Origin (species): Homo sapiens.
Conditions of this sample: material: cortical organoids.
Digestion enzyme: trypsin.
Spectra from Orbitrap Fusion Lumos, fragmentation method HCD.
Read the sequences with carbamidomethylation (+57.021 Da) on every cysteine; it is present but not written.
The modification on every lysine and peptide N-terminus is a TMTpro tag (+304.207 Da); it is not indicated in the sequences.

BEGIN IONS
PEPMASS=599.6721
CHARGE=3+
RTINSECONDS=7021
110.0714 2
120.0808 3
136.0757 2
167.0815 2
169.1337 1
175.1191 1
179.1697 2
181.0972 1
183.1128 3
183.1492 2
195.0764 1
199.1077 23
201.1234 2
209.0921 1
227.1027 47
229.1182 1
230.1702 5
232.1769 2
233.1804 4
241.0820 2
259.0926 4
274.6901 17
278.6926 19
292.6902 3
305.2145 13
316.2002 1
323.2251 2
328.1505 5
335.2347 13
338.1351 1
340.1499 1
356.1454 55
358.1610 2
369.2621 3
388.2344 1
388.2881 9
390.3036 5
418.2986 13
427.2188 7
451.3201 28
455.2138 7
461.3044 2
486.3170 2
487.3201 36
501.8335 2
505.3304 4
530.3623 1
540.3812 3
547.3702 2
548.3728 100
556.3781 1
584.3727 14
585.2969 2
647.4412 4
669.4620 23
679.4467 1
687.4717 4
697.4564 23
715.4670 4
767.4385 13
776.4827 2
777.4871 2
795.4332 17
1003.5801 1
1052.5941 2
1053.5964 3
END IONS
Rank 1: LS(+79.97)PIPEEVPK
Probability: 99%
Mods: phosphorylation on S2
Formula: C67[13C]14H136N13[15N]4O25P
Precursor error: -2.1 ppm
Bonds covered: 7 of 9
Organism: Homo sapiens
Observed mass: 1795.994 Da
Explained peaks:
- y2, 548.3728
- int(PEE), 356.1454
- int(PE), 227.1027
- b2-H3PO4, 487.3201
- y1, 451.3201
- b4-H3PO4, 697.4564
- int(PE-CO), 199.1077
- y2++, 274.6901
- b4, 795.4332
- b3-H3PO4, 584.3727
- a4, 767.4385
- tag ion, 305.2145
- b1, 418.2986
- int(PEEV), 455.2138
- a1, 390.3036
- y3, 647.4412
- int(EE), 259.0926
- b7-H3PO4 isotope, 1053.5964
- int(EE-H2O), 241.0820
- b7-H3PO4, 1052.5941
- int(EV-CO), 201.1234
- int(EEV), 358.1610
- b2, 585.2969
- y4, 776.4827
- int(PE-H2O), 209.0921
- int(EEV-H2O), 340.1499
- int(EV), 229.1182
- int(PEE-H2O), 338.1351
- y2-H2O, 530.3623